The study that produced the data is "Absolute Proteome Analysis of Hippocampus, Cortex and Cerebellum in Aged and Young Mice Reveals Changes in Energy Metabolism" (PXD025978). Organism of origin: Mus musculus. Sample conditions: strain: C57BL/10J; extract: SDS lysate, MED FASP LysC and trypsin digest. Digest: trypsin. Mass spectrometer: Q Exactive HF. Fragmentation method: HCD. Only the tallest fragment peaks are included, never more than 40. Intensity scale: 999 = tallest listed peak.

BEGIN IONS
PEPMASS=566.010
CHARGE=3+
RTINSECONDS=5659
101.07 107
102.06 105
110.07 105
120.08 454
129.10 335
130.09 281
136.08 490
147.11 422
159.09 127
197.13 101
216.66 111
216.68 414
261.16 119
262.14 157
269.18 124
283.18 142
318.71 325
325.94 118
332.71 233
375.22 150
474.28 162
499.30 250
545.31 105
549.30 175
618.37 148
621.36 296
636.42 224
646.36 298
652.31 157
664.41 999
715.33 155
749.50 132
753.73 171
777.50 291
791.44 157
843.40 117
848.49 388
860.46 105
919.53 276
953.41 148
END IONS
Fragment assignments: 120.08 = Imm-F, 129.10 = y1-H2O+, 130.09 = y1-NH3+, 147.11 = y1+, 197.13 = int PV, 261.16 = int IF, 262.14 = y2+, 283.18 = b5++, 332.71 = b6++, 621.36 = y5+, 636.42 = a6+, 664.41 = b6+, 749.50 = a7+, 777.50 = b7+, 848.49 = y8+, 919.53 = y9+
Candidate sequences:
* PIRTPVIAGGIFVIDK [99%]
Molecular formula: C80H134N20O20
Theoretical neutral mass: 1695.0083 Da
Intensity explained: 53%
Cleavages seen: 7 of 15
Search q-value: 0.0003